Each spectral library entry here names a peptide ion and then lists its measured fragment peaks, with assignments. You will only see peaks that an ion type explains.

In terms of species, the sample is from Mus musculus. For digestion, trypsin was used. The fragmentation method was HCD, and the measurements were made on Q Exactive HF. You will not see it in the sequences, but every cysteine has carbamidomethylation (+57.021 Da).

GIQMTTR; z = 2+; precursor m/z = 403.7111
143.117	100	a2
158.092	10	y1-17
171.112	15	b2
175.119	39	y1
185.092	4	int. TT-18
203.102	4	int. TT
232.110	2	int. QM-28
259.139	8	y2-17
260.105	2	int. QM
276.166	15	y2
299.171	4	b3
309.654	26	y5-18^2
359.204	3	y3-18
360.187	5	y3-17
377.213	33	y3
490.241	2	y4-18
491.232	2	y4-17
508.253	36	y4
618.299	10	y5-18
619.286	20	y5-17
636.311	58	y5
Certainty: 99%

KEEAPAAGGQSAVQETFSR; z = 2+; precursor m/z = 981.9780
175.119	46	y1
240.133	32	b2-18
258.143	20	b2
369.175	8	b3-18
387.185	8	b3
440.211	6	b4-18
458.221	33	b4
510.272	6	y4
697.357	8	b7
753.371	9	y15^2
767.376	10	y6
937.462	12	y8
972.955	7	precursor-18^2
1024.514	9	y9
1152.565	7	y10
1209.576	8	y11
1266.621	50	y12
1337.638	21	y13
1408.689	7	y14
1505.730	100	y15
1576.770	7	y16
Certainty: 99%

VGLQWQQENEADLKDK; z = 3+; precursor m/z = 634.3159
129.102	100	a2
130.086	19	y1-17
147.112	27	y1
157.097	7	b2
159.091	21	Imm-W
242.187	5	a3
244.130	7	y2-18
262.141	11	y2
270.180	7	b3
299.171	7	int. GLQ
300.156	4	int. ADL
373.209	5	y3-17
390.234	4	y3
398.238	5	b4
503.315	8	y4
618.344	6	y5
650.312	5	y11-18^2
689.380	9	y6
818.422	4	y7
932.458	8	y8
1061.499	5	y9
1189.568	5	y10
Certainty: 99%

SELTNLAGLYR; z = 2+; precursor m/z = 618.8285
129.066	9	int. AG
136.076	69	Imm-Y
175.118	100	y1
187.144	11	int. LT-28
189.086	60	a2
197.128	11	int. LT-18
215.139	14	int. LT
217.081	91	b2
242.149	9	int. LAG
321.154	10	y2-17
329.182	10	int. LTN
330.163	7	b3
508.285	41	y4
579.326	68	y5
692.406	31	y6
806.454	50	y7
907.501	55	y8
1020.569	14	y9
Certainty: 99%

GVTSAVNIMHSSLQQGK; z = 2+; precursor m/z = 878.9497
129.102	100	a2
147.113	54	y1
157.097	29	b2
200.139	19	int. NI-28
204.133	45	y2
228.132	20	int. NI
258.145	15	b3
327.165	16	b4-18
332.193	19	y3
398.201	53	b5-18
416.214	32	b5
460.250	17	y4
497.273	15	b6-18
660.365	18	y6
747.405	55	y7
884.453	67	y8
1015.502	71	y9
1128.564	17	y10
1242.616	96	y11
1341.692	54	y12
Certainty: 99%

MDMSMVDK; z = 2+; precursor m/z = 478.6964
129.102	96	y1-18
130.086	71	y1-17
147.112	100	y1
219.079	81	a2
244.128	17	y2-18
247.074	59	b2
262.139	69	y2
316.095	39	int. DMS-18
334.105	32	int. DMS
346.142	12	int. MVD
350.121	11	a3
361.207	50	y3
433.173	13	int. SMVD
447.133	25	b4-18
465.146	9	b4
492.247	21	y4
579.280	45	y5
710.319	36	y6
825.343	62	y7
Certainty: 99%